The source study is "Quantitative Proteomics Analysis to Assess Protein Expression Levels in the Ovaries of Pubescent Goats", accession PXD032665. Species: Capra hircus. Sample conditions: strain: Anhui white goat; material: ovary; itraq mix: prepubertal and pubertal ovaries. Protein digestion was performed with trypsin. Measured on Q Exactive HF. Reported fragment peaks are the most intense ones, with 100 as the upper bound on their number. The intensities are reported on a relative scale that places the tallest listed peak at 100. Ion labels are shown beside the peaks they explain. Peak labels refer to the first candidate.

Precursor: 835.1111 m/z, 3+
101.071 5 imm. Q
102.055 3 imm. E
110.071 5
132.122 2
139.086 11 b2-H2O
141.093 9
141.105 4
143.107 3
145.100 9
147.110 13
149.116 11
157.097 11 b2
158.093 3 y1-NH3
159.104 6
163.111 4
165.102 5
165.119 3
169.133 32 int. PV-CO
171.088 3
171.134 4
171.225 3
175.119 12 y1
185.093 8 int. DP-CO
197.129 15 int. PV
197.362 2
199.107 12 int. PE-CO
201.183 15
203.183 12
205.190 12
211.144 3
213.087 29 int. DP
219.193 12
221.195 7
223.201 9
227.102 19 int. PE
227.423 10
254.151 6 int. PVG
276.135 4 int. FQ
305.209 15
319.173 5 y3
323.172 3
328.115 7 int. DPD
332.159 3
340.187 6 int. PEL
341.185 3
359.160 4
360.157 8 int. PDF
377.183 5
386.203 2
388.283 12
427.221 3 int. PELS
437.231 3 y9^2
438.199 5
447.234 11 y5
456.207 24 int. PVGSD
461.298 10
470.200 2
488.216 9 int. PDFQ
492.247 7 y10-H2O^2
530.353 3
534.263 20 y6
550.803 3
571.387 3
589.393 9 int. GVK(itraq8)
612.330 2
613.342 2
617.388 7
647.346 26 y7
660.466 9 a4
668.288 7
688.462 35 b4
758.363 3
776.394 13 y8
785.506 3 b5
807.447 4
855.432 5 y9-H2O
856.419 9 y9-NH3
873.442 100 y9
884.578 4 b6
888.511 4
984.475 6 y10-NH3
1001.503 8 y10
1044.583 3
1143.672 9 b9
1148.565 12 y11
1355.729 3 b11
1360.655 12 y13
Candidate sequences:
1. VGVK(itraq8)PVGSDPDFQPELSGAGSR, confident, 98%
Mods: an iTRAQ 8-plex tag on K4
Matched intensity: 66%
Measured neutral mass: 2502.311 Da
Order not shown by the fragments: V1-G2, V3-K4, G7-D9, P10-D11, G18-A19, G20-S21